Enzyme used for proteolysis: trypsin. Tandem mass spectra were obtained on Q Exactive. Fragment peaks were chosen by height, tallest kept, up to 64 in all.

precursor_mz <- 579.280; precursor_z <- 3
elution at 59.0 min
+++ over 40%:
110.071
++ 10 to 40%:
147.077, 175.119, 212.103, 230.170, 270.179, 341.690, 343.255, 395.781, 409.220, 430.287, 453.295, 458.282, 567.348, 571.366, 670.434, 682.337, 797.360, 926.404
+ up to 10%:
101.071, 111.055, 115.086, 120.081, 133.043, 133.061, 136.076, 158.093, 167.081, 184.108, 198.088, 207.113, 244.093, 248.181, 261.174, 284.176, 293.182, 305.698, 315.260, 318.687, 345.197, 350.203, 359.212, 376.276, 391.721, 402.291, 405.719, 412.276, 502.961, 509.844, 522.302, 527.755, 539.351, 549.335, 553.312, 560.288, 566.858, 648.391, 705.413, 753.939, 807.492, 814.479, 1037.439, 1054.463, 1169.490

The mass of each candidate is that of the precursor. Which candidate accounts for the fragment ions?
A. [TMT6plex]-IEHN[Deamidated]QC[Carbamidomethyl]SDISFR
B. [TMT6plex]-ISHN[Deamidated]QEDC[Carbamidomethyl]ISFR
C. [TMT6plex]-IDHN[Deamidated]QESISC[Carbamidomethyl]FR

(B)

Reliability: very high
Fragment assignments:
Q immonium	101.071
H immonium	110.071
F immonium	120.081
C(cam) immonium	133.043
y1-NH3	158.093
y1	175.119
tag ion	230.170
N[Deamidated]Q internal	244.093
b3++	284.176
a1	315.260
b4++	341.690
b1	343.255
a2	402.291
b5++	405.719
y3	409.220
b2-H2O	412.276
b2	430.287
y4	522.302
b7++	527.755
a3	539.351
b3-H2O	549.335
b3	567.348
y5	682.337
y6	797.360
y7	926.404
y8-NH3	1037.439
y8	1054.463
y9	1169.490